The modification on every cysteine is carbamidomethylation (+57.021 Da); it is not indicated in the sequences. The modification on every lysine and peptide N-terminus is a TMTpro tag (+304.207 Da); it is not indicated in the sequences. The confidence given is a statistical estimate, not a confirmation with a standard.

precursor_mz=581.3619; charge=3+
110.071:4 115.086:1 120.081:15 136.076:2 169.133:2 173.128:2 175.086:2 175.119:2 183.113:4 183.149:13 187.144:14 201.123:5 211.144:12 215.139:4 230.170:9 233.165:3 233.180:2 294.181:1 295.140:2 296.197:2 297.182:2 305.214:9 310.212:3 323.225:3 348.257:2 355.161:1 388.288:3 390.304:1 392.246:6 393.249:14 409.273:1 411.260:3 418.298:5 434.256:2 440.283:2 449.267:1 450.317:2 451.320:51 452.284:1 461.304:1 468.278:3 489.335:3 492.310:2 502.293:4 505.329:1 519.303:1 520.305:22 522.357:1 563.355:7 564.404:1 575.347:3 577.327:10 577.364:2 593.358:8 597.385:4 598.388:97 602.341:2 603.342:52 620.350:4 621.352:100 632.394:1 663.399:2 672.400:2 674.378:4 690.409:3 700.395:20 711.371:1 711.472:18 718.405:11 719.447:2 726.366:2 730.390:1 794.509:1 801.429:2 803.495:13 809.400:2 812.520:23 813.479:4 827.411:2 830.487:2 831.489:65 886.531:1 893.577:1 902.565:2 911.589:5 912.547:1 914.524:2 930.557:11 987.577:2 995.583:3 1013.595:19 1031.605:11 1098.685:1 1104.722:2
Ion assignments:
- 451.320: y1
- 598.388: y2
- 711.472: y3
- 812.520: y4
- 911.589: y5
- 392.246: b1
- 520.305: b2
- 621.352: b3
- 718.405: b4
- 831.489: b5
- 930.557: b6
- 1031.605: b7
- 794.509: y4-H2O
- 893.577: y5-H2O
- 502.293: b2-H2O
- 603.342: b3-H2O
- 700.395: b4-H2O
- 813.479: b5-H2O
- 912.547: b6-H2O
- 1013.595: b7-H2O
- 492.310: a2
- 593.358: a3
- 690.409: a4
- 803.495: a5
- 902.565: a6
- 173.128: internal VT-CO
- 183.113: internal VT-H2O
- 183.149: internal PL-CO
- 187.144: internal TL-CO
- 201.123: internal VT
- 211.144: internal PL
- 215.139: internal TL
- 310.212: internal PLV
- 411.260: internal TPLV
- 120.081: F immonium
- 305.214: tag ion
Rank 1: SQTPLVTLFK
Confidence: 99%
Modified residues: only the fixed ones
Chemical formula: C69[13C]14H138N14[15N]4O21
Monoisotopic mass: 1741.0635 Da
Error: +0.2 ppm
Intensity explained: 81%
Backbone bonds with an ion: 9 of 9
Source protein: Pro-opiomelanocortin (Pomc, P01194)
Taxon: Rattus norvegicus
Order not fixed by the main ion series: none

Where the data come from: The sample is from Rattus norvegicus. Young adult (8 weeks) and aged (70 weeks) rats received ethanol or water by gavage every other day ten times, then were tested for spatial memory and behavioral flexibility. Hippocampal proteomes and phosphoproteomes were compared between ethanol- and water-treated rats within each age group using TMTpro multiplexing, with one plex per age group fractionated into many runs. The proteins had been digested by trypsin. Run on Q Exactive HF.